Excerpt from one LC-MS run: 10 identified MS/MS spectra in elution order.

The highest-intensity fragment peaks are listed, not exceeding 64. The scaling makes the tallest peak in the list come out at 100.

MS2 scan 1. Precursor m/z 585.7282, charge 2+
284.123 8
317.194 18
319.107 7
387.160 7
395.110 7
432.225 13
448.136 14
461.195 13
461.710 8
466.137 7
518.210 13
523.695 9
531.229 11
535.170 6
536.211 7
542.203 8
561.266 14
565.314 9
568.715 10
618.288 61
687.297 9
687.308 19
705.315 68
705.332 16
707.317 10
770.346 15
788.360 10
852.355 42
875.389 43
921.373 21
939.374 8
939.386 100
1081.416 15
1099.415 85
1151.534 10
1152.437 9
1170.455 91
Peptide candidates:
#1 AC[Carbamidomethyl]SM[Oxidation]SGEDAAR (0.99)
Interpreted peaks: 317.194 -> y3, 319.107 -> b3, 432.225 -> y4, 448.136 -> b4-H2O, 461.195 -> y9-H2O²⁺, 466.137 -> b4, 535.170 -> b5-H2O, 561.266 -> y5, 618.288 -> y6, 687.308 -> y7-H2O, 705.315 -> y7, 788.360 -> y8-CH4SO, 852.355 -> y8, 875.389 -> y9-CH4SO, 921.373 -> y9-H2O, 939.386 -> y9, 1081.416 -> y10-H2O, 1099.415 -> y10, 1170.455 -> precursor

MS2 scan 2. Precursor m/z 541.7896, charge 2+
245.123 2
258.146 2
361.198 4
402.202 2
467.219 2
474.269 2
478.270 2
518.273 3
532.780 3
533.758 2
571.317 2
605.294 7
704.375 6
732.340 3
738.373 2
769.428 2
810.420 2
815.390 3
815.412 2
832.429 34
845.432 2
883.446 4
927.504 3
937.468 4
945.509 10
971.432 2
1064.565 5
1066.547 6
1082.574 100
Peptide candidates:
#1 HLQVSSNAAR (0.99)
Interpreted peaks: 361.198 -> b3-H2O, 402.202 -> internal QVSS, 478.270 -> b4, 518.273 -> y5, 532.780 -> precursor-H2O²⁺, 605.294 -> y6, 704.375 -> y7, 815.390 -> y8-NH3, 832.429 -> y8, 927.504 -> y9-H2O, 945.509 -> y9, 1082.574 -> precursor

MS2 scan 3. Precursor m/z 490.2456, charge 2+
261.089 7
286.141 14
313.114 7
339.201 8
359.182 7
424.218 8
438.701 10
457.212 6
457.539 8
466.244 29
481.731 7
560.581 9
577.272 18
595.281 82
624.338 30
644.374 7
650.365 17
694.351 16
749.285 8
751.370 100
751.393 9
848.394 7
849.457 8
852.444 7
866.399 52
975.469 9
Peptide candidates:
#1 LDGVESFGR (0.99)
Interpreted peaks: 286.141 -> b3, 466.244 -> y4, 481.731 -> precursor-NH3²⁺, 577.272 -> y5-H2O, 595.281 -> y5, 694.351 -> y6, 751.370 -> y7, 848.394 -> y8-H2O, 866.399 -> y8

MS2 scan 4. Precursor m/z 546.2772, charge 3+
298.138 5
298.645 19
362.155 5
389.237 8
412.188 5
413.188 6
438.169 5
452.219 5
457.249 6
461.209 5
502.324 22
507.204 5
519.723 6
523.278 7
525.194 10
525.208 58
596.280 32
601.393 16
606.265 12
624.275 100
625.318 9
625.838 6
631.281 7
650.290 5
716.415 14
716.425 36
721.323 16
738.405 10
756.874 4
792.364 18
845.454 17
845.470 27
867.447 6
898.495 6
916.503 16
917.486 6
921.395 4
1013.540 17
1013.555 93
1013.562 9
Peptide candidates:
#1 SGHQDVPAEDVIIEK (0.99)
Interpreted peaks: 298.138 -> internal PAE, 389.237 -> y3, 461.209 -> b9²⁺, 502.324 -> y4, 507.204 -> b5-H2O, 525.208 -> b5, 596.280 -> a6, 601.393 -> y5, 606.265 -> b6-H2O, 624.275 -> b6, 625.318 -> internal PAEDVI, 716.415 -> y6, 721.323 -> b7, 792.364 -> b8, 845.454 -> y7, 898.495 -> y8-H2O, 916.503 -> y8, 921.395 -> b9, 1013.555 -> y9

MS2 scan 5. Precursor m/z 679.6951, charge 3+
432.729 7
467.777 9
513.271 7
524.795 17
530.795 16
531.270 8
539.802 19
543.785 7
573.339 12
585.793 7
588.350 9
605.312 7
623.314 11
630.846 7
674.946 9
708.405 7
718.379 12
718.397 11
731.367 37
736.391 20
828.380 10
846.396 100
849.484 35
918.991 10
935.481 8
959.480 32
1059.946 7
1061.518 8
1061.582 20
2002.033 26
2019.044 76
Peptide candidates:
#1 LEHGVSLLQTLDGQELER (0.90)
Interpreted peaks: 530.795 -> b10-H2O²⁺, 539.802 -> b10²⁺, 585.793 -> y10-H2O²⁺, 623.314 -> b6, 731.367 -> y6, 828.380 -> y7-H2O, 846.396 -> y7, 849.484 -> b8, 959.480 -> y8

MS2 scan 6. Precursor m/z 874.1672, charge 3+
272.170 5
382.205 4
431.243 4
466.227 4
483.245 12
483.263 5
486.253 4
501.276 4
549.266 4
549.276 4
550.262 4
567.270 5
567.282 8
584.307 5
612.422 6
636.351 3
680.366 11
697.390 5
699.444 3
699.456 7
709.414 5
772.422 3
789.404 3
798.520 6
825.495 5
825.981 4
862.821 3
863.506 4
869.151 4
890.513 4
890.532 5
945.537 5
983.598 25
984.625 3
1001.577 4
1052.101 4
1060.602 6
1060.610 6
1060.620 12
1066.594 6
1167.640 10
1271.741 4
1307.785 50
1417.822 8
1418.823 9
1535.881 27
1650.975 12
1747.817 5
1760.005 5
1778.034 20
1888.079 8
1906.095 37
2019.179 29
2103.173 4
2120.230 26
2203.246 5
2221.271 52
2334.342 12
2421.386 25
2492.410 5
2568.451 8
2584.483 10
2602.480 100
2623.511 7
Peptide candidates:
#1 QASLTTLQQITQPQVGQVSLVKPR (0.99)
Interpreted peaks: 272.170 -> y2, 382.205 -> b4-H2O, 483.263 -> b5-H2O, 501.276 -> b5, 584.307 -> b6-H2O, 612.422 -> y5, 697.390 -> b7-H2O, 699.456 -> y6, 709.414 -> y13-H2O²⁺, 798.520 -> y7, 825.495 -> y15²⁺, 983.598 -> y9, 1001.577 -> y18-NH3²⁺, 1052.101 -> y19-NH3²⁺, 1060.610 -> y19²⁺, 1066.594 -> b10-H2O, 1167.640 -> b11-H2O, 1307.785 -> y12, 1417.822 -> y13-H2O, 1418.823 -> y13-NH3, 1760.005 -> y16-H2O, 1778.034 -> y16, 1888.079 -> y17-H2O, 1906.095 -> y17, 2019.179 -> y18, 2103.173 -> y19-NH3, 2120.230 -> y19, 2203.246 -> b21-H2O, 2221.271 -> y20, 2334.342 -> y21, 2421.386 -> y22, 2492.410 -> y23

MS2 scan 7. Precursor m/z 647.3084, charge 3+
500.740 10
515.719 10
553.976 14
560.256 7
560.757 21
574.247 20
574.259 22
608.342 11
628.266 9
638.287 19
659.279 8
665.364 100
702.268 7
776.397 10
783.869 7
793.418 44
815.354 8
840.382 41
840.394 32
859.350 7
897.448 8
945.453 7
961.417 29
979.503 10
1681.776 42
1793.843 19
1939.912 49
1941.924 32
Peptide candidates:
#1 FIDDHWFWQGQVAYK (0.99)
Interpreted peaks: 574.259 -> b8²⁺, 608.342 -> y5, 628.266 -> b5, 638.287 -> b9²⁺, 665.364 -> y6, 776.397 -> y7-NH3, 793.418 -> y7, 840.382 -> y13²⁺, 961.417 -> b7, 979.503 -> y8, 1793.843 -> b14, 1939.912 -> precursor

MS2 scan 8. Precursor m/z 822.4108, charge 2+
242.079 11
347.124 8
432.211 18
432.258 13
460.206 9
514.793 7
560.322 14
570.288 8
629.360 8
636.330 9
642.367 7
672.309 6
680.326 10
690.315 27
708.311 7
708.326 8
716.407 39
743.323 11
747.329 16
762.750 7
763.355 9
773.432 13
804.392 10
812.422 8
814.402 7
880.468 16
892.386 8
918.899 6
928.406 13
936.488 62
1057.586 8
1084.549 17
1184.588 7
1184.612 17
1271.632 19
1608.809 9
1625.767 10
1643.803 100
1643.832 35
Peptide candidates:
#1 GSDLSTFGYGVQVTGR (0.90)
Interpreted peaks: 242.079 -> b3-H2O, 432.211 -> a5, 432.258 -> y4, 460.206 -> b5, 560.322 -> y5, 636.330 -> y12²⁺, 642.367 -> y6-NH3, 680.326 -> a7, 690.315 -> b7-H2O, 708.326 -> b7, 716.407 -> y7, 747.329 -> b8-H2O, 928.406 -> b9, 936.488 -> y9, 1184.612 -> y11, 1271.632 -> y12, 1643.803 -> precursor

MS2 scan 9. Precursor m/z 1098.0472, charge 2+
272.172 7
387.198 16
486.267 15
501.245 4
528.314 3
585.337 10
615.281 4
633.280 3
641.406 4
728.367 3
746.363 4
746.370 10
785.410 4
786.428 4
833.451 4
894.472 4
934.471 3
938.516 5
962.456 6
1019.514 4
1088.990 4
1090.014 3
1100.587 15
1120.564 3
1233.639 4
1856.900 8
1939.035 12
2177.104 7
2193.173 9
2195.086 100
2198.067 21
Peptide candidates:
#1 EFIDQISEITGETFVVDPR (0.99)
Interpreted peaks: 272.172 -> y2, 387.198 -> y3, 486.267 -> y4, 585.337 -> y5, 615.281 -> b5-H2O, 633.280 -> b5, 728.367 -> b6-H2O, 746.370 -> b6, 833.451 -> y7, 962.456 -> b8, 1019.514 -> y9, 1120.564 -> y10, 1233.639 -> y11, 2195.086 -> precursor

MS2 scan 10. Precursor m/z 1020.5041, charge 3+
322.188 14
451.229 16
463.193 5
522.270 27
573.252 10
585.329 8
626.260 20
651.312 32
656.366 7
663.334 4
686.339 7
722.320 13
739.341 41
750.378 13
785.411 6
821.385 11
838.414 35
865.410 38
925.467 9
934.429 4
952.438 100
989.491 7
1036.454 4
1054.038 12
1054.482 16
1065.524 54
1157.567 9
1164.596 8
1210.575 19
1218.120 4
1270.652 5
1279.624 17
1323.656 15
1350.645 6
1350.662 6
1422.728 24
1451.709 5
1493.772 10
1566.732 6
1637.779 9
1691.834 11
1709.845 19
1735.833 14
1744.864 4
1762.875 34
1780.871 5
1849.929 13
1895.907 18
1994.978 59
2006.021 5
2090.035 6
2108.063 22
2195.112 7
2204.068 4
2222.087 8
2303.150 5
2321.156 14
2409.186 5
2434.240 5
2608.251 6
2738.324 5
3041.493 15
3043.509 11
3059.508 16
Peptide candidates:
#1 ANYNYIVDTGVIVADTADVLSDVEAEFR (0.99)
Interpreted peaks: 322.188 -> y2, 451.229 -> y3, 463.193 -> b4, 522.270 -> y4, 626.260 -> b5, 651.312 -> y5, 722.320 -> b6-NH3, 739.341 -> b6, 750.378 -> y6, 821.385 -> b7-NH3, 838.414 -> b7, 865.410 -> y7, 925.467 -> y17²⁺, 934.429 -> y8-H2O, 952.438 -> y8, 1054.038 -> y20²⁺, 1054.482 -> b9, 1065.524 -> y9, 1164.596 -> y10, 1210.575 -> b11, 1279.624 -> y11, 1323.656 -> b12, 1350.662 -> y12, 1422.728 -> b13, 1451.709 -> y13, 1493.772 -> b14, 1566.732 -> y14, 1637.779 -> y15, 1691.834 -> b16-H2O, 1709.845 -> b16, 1762.875 -> b17-H2O, 1780.871 -> b17, 1849.929 -> y17, 1895.907 -> b18, 1994.978 -> b19, 2006.021 -> y19, 2090.035 -> b20-H2O, 2108.063 -> b20, 2195.112 -> b21, 2204.068 -> y21-H2O, 2222.087 -> y21, 2303.150 -> y22-H2O, 2321.156 -> y22, 2409.186 -> b23, 2434.240 -> y23, 2738.324 -> b26, 3059.508 -> precursor

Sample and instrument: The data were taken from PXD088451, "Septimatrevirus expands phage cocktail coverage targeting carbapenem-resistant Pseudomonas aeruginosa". Proteins extracted in SDT buffer at 95°C, FASP digestion with trypsin, peptides extracted with formic acid/acetonitrile into PEG-preloaded vials; nanoLC (RSLC, 2-column, 108 min) DDA on timsTOF HT. The peptides result from digestion with trypsin. Instrument: timsTOF HT.